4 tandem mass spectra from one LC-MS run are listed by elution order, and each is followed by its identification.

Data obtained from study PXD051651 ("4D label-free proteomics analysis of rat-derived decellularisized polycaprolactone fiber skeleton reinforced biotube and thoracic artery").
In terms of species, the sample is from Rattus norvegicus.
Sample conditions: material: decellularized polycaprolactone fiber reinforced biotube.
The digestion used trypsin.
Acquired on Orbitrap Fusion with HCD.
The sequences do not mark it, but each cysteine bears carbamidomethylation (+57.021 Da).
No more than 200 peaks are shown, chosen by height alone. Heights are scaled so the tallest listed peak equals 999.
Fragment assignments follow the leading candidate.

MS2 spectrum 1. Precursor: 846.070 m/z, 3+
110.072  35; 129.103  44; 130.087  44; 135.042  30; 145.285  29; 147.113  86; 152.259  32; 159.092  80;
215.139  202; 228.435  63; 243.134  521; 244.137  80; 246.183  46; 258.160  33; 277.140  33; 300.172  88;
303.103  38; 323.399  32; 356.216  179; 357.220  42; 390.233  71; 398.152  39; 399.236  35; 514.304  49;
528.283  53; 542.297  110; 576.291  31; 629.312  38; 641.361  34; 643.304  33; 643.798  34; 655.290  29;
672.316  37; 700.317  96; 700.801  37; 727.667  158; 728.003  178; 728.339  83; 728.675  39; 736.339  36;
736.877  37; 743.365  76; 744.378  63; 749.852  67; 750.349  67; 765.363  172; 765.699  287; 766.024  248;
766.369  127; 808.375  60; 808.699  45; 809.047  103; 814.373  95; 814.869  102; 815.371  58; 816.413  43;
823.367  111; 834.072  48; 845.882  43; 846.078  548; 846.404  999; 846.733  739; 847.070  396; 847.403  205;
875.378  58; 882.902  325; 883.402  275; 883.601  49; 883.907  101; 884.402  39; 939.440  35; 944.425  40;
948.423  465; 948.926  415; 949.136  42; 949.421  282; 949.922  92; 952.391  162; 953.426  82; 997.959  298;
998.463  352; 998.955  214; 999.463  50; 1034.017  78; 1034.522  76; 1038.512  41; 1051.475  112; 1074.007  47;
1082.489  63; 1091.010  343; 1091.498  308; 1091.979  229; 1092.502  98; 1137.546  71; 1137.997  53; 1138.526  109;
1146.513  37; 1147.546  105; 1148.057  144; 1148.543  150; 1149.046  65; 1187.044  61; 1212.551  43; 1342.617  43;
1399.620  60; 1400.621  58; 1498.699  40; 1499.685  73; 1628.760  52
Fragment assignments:
  147.113 y1 +K
  246.183 y2 +V
  390.233 y4 +GS
  576.291 y6 +GE
  736.339 y7 +C
  823.367 y8 +S
  952.391 y9 +E
  1051.475 y10 +V
  643.304 y12(2+) +PH
  1342.617 y13 +G
  1399.620 y14 +G
  700.317 y14(2+)
  1498.699 y15 +V
  749.852 y15(2+)
  814.373 y16(2+) +E
  882.902 y17(2+) +H
  948.423 y18(2+) +M
  997.959 y19(2+) +V
  1091.010 y20(2+) +W
  727.667 y20(3+)
  1147.546 y21(2+) +I
  765.363 y21(3+)
  808.375 y22(3+) +E
  243.134 b2 +IE
  356.216 b3 +I
  542.297 b4 +W
  641.361 b5 +V
  1038.512 b8 +MHE
  743.365 b13(2+)
  1074.007 b19(2+)
  129.103 y1-H2O
  130.087 y1-NH3
  1082.489 y20-NH3(2+)
  1138.526 y21-H2O(2+)
  215.139 a2
  514.304 a4
  300.172 int(IW)
  398.152 int(MHE)
  399.236 int(IWV)
  528.283 int(EIWV)
  110.072 imm. H
  159.092 imm. W
  244.137 b2 isotope
  357.220 b3 isotope
  728.003 y20(3+) isotope
  728.339 y20(3+) 2nd isotope
  728.675 y20(3+) 3rd isotope
  750.349 y15(2+) isotope
  765.699 y21(3+) isotope
  814.869 y16(2+) isotope
  815.371 y16(2+) 2nd isotope
  883.402 y17(2+) isotope
  883.907 y17(2+) 2nd isotope
  884.402 y17(2+) 3rd isotope
  948.926 y18(2+) isotope
  949.421 y18(2+) 2nd isotope
  949.922 y18(2+) 3rd isotope
  998.463 y19(2+) isotope
  1148.057 y21(2+) isotope
  1400.621 y14 isotope
Interpretation: IEIWVMHEVGGPHVESCGEGSVK
Assignment confidence: 99%
PTMs: only the fixed ones
Calculated monoisotopic mass: 2535.1886 Da
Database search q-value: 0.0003

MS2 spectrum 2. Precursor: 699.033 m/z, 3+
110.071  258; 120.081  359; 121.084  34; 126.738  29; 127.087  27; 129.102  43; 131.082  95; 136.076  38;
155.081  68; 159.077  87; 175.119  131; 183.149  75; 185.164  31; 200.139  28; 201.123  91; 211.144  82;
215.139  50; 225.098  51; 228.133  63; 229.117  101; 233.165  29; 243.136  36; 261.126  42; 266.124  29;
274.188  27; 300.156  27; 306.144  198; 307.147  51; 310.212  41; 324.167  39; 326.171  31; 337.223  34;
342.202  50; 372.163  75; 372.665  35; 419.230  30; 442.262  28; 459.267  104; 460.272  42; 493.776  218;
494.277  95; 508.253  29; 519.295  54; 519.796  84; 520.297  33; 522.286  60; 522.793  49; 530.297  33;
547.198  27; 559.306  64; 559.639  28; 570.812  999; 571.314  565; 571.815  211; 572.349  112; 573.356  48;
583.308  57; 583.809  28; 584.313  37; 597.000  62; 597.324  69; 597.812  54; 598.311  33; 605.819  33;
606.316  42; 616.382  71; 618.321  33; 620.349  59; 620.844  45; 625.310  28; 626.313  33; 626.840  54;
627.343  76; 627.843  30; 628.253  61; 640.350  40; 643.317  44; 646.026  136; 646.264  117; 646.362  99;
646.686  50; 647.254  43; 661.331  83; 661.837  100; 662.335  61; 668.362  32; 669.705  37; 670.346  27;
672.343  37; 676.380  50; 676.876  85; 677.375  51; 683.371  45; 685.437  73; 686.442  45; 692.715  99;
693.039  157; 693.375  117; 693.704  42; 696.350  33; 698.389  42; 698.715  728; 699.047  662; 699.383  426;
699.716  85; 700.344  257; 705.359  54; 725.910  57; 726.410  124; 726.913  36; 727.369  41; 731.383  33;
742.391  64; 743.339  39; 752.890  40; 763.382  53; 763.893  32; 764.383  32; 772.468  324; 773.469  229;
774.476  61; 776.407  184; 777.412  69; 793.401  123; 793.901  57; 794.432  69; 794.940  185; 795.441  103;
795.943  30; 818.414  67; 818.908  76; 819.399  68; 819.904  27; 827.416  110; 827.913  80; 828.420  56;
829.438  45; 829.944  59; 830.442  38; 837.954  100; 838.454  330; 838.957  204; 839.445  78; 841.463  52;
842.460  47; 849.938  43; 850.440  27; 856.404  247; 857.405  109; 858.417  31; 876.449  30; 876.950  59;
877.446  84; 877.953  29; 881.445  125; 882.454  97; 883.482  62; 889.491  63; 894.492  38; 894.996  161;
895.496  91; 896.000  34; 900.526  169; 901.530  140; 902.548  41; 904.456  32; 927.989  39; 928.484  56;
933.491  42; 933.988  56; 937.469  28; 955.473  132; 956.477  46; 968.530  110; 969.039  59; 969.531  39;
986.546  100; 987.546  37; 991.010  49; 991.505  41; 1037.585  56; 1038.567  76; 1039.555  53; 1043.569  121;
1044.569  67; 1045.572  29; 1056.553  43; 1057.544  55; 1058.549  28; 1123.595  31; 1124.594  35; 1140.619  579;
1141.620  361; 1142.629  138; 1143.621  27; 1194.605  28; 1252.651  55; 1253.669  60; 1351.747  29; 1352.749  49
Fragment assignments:
  175.119 y1 +R
  274.188 y2 +V
  616.382 y5 +TQI
  776.407 y6 +C
  889.491 y7 +L
  986.546 y8 +P
  493.776 y8(2+)
  1043.569 y9 +G
  522.286 y9(2+)
  1140.619 y10 +P
  570.812 y10(2+)
  620.349 y11(2+) +V
  933.988 y18(2+)
  229.117 b2 +VE
  646.264 b7
  856.404 b9 +PL
  955.473 b10 +V
  968.530 y8-H2O
  1123.595 y10-NH3
  628.253 b7-H2O
  937.469 b10-H2O
  201.123 a2
  310.212 int(PLV)
  326.171 int(DPL)
  442.262 int(TQIV)
  494.277 y8(2+) isotope
  522.793 y9(2+) isotope
  571.314 y10(2+) isotope
  571.815 y10(2+) 2nd isotope
  777.412 y6 isotope
  857.405 b9 isotope
  956.477 b10 isotope
  969.531 y8-H2O isotope
  987.546 y8 isotope
  1044.569 y9 isotope
  1045.572 y9 2nd isotope
  1124.594 y10-NH3 isotope
  1141.620 y10 isotope
  1142.629 y10 2nd isotope
Interpretation: VEGSSADPLVPGPLCTQIVR
Assignment confidence: 99%
PTMs: only the fixed ones
Calculated monoisotopic mass: 2094.0779 Da
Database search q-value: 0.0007

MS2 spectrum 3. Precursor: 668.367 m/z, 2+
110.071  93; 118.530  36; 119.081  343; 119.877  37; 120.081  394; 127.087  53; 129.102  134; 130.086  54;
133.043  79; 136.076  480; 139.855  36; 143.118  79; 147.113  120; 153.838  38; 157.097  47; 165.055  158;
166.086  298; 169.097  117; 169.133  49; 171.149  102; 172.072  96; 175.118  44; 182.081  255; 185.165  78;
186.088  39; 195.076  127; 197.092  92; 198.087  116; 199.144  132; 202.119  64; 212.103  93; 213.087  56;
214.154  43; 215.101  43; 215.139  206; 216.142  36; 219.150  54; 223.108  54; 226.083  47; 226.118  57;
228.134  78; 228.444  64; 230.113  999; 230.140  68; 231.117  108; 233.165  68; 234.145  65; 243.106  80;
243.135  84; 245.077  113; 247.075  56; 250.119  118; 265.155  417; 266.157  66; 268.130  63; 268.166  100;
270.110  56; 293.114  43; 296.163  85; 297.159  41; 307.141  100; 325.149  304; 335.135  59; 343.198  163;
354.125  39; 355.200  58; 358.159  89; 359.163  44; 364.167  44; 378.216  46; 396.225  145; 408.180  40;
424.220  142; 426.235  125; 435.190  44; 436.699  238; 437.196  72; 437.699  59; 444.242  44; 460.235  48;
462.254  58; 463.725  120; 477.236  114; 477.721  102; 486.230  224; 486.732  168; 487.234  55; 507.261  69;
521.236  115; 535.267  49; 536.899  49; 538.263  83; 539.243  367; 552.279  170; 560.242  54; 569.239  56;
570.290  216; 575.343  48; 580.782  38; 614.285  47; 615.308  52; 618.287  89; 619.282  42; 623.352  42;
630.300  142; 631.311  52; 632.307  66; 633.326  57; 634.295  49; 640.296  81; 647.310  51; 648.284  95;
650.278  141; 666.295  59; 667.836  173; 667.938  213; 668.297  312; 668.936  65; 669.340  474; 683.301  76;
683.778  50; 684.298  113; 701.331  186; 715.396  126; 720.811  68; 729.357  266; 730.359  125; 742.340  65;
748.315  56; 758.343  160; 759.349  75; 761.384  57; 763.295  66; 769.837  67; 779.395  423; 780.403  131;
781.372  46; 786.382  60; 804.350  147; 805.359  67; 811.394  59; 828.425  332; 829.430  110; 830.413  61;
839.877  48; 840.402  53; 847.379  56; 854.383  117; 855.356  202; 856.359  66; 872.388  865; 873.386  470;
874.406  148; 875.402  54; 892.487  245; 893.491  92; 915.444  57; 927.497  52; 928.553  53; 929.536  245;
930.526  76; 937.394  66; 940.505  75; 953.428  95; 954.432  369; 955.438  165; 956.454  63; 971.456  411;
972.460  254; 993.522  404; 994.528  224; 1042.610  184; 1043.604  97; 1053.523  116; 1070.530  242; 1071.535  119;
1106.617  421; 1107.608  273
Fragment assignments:
  147.113 y1 +K
  234.145 y2 +S
  462.254 y4 +DL
  575.343 y5 +I
  779.395 y7 +GM[Oxidation]
  892.487 y8 +I
  993.522 y9 +T
  1106.617 y10 +L
  230.113 b2 +TQ
  343.198 b3 +L
  444.242 b4 +T
  761.384 b7 +IGM[Oxidation]
  129.102 y1-H2O
  130.086 y1-NH3
  715.396 y7-CH4SO
  929.536 y9-CH4SO
  1042.610 y10-CH4SO
  212.103 b2-H2O
  213.087 b2-NH3
  426.235 b4-H2O
  202.119 a2
  231.117 b2 isotope
  780.403 y7 isotope
  893.491 y8 isotope
  994.528 y9 isotope
  1043.604 y10-CH4SO isotope
Interpretation: TQLTIGM[Oxidation]IDLSK
Assignment confidence: 90%
PTMs: oxidation on M7
Calculated monoisotopic mass: 1334.7116 Da
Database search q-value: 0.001

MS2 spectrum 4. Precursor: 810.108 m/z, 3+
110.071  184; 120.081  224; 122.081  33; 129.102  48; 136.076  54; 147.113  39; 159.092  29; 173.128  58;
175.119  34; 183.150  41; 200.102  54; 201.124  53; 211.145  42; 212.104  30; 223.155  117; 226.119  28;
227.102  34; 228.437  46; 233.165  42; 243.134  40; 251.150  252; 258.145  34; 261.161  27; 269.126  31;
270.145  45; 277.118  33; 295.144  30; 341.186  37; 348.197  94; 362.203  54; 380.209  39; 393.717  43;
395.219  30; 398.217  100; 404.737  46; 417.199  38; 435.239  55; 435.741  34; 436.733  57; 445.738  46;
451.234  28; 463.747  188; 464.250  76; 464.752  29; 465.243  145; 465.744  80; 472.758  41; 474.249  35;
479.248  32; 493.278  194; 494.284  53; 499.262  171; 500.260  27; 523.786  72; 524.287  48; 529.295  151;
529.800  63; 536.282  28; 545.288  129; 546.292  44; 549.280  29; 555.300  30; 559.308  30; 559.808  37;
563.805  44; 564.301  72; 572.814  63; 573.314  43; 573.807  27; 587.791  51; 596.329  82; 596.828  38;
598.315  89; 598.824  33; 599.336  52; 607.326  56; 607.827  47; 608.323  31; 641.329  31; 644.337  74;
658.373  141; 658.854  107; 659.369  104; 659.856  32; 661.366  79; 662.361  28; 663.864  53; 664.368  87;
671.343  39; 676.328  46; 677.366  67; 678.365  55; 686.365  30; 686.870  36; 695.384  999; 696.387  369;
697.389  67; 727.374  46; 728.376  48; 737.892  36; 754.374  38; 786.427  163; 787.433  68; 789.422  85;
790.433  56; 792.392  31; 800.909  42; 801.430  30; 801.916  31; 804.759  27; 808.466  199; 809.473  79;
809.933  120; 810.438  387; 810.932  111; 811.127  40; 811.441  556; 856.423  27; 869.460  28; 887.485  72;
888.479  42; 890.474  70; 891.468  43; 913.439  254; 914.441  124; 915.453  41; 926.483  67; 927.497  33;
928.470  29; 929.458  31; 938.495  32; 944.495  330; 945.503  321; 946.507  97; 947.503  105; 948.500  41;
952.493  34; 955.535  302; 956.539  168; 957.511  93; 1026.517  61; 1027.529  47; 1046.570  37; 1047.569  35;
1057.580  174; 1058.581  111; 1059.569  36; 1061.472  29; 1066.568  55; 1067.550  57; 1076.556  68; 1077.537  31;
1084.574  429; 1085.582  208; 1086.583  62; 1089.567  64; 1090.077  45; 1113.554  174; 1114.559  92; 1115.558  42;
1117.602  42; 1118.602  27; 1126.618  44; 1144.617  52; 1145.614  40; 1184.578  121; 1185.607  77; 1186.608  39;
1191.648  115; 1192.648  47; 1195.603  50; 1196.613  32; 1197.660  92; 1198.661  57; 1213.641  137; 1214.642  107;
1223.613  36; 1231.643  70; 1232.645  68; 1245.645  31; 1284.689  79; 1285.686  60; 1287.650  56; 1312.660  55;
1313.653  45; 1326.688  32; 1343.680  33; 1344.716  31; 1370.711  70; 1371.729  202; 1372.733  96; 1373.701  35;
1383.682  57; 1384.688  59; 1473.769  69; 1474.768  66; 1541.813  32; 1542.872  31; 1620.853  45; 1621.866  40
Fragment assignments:
  147.113 y1 +K
  362.203 y3 +SQ
  499.262 y4 +H
  695.384 y6 +PV
  348.197 y6(2+)
  808.466 y7 +I
  404.737 y7(2+)
  955.535 y8 +F
  1084.574 y9 +E
  1197.660 y10 +I
  599.336 y10(2+)
  1284.689 y11 +S
  1371.729 y12 +S
  686.365 y12(2+)
  1541.813 y14 +GI
  1089.567 y19(2+)
  251.150 b2 +HL
  398.217 b3 +F
  545.288 b4 +F
  658.373 b5 +I
  786.427 b6 +Q
  393.717 b6(2+)
  887.485 b7 +T
  944.495 b8 +G
  472.758 b8(2+)
  1057.580 b9 +I
  529.295 b9(2+)
  1144.617 b10 +S
  572.814 b10(2+)
  1231.643 b11 +S
  1344.716 b12 +I
  1473.769 b13 +E
  1620.853 b14 +F
  129.102 y1-H2O
  258.145 y2-NH3
  677.366 y6-H2O
  938.495 y8-NH3
  1066.568 y9-H2O
  1067.550 y9-NH3
  380.209 b3-H2O
  869.460 b7-H2O
  435.239 b7-H2O(2+)
  926.483 b8-H2O
  463.747 b8-H2O(2+)
  1126.618 b10-H2O
  563.805 b10-H2O(2+)
  564.301 b10-NH3(2+)
  1213.641 b11-H2O
  607.326 b11-H2O(2+)
  663.864 b12-H2O(2+)
  728.376 b13-H2O(2+)
  223.155 a2
  173.128 int(IS-CO)
  183.150 int(IP-CO)
  201.124 int(IS)
  211.145 int(IP)
  233.165 int(LF-CO)
  243.134 int(IE)
  261.161 int(LF)
  277.118 int(EF)
  295.144 int(FF)
  417.199 int(SSIE)
  549.280 int(PVHSQ)
  110.071 imm. H
  120.081 imm. F
  435.741 b7-H2O(2+) isotope
  464.250 b8-H2O(2+) isotope
  464.752 b8-H2O(2+) 2nd isotope
  529.800 b9(2+) isotope
  546.292 b4 isotope
  573.314 b10(2+) isotope
  607.827 b11-H2O(2+) isotope
  678.365 y6-H2O isotope
  686.870 y12(2+) isotope
  696.387 y6 isotope
  697.389 y6 2nd isotope
  787.433 b6 isotope
  809.473 y7 isotope
  945.503 b8 isotope
  946.507 b8 2nd isotope
  947.503 b8 3rd isotope
  956.539 y8 isotope
  1058.581 b9 isotope
  1085.582 y9 isotope
  1086.583 y9 2nd isotope
  1090.077 y19(2+) isotope
  1145.614 b10 isotope
  1198.661 y10 isotope
  1214.642 b11-H2O isotope
  1232.645 b11 isotope
  1285.686 y11 isotope
  1372.733 y12 isotope
  1474.768 b13 isotope
  1621.866 b14 isotope
Interpretation: HLFFIQTGISSIEFIPVHSQK
Assignment confidence: 99%
PTMs: none
Calculated monoisotopic mass: 2427.2951 Da
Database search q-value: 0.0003